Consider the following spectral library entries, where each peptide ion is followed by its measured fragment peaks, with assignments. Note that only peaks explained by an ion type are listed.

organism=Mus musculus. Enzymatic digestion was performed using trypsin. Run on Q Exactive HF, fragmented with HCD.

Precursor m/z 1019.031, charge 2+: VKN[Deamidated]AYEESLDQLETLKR
• 175.119 | 810 [y1+]
• 228.170 | 401 [b2+]
• 303.214 | 126 [y2+]
• 325.191 | 93 [b3-H2O+]
• 343.199 | 209 [b3+]
• 414.234 | 255 [b4+]
• 416.298 | 161 [y3+]
• 517.348 | 400 [y4+]
• 577.300 | 128 [b5+]
• 646.384 | 240 [y5+]
• 706.341 | 162 [b6+]
• 759.474 | 252 [y6+]
• 812.418 | 220 [y13++]
• 835.391 | 183 [b7+]
• 847.931 | 630 [y14++]
• 887.533 | 754 [y7+]
• 905.449 | 920 [y15++]
• 960.986 | 166 [y16-NH3++]
• 969.496 | 327 [y16++]
• 1002.561 | 637 [y8+]
• 1010.021 | 240 [prec-H2O++]
• 1010.515 | 465 [prec-NH3++]
• 1035.500 | 109 [b9+]
• 1115.633 | 236 [y9+]
• 1150.529 | 246 [b10+]
• 1202.675 | 999 [y10+]
• 1331.720 | 748 [y11+]
• 1460.749 | 683 [y12+]
• 1520.724 | 147 [b13+]
• 1623.821 | 802 [y13+]
• 1694.860 | 405 [y14+]
• 1792.853 | 139 [y15-NH3+]
Est. probability: 99%